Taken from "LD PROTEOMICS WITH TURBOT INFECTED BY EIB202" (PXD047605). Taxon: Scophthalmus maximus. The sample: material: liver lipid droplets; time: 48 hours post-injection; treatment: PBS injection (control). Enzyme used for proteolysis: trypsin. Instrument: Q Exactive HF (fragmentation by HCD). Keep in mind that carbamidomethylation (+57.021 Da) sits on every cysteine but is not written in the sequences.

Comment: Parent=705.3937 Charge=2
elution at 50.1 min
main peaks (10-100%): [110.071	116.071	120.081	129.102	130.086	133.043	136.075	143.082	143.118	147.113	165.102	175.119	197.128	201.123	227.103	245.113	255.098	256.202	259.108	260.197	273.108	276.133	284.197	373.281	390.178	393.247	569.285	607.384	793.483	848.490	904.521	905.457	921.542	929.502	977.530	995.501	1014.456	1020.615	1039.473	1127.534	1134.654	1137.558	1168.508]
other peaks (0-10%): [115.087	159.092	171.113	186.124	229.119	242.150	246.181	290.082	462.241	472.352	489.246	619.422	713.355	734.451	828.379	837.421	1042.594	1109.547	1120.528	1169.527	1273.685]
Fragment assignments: imm(F) (120.081); b2 (276.133); y10 (1134.654); y1 (147.113); y8 (921.542); y7 (793.483); y1-H2O (129.102); b3 (390.178); y1-NH3 (130.086); y9 (1020.615); y8-NH3 (904.521); b2-NH3 (259.108); y5 (607.384); y3 (393.247); y2 (246.181); b4 (489.246)
Rank 1: FQNVQSVTLFVK 0.99
Mods: none
Calculated monoisotopic mass: 1408.7715 Da
Matched intensity: 35%
Source protein: Putative thioredoxin-like protein 1 (txnl1, A0A2U9CEI5)
Protein's organism: Scophthalmus maximus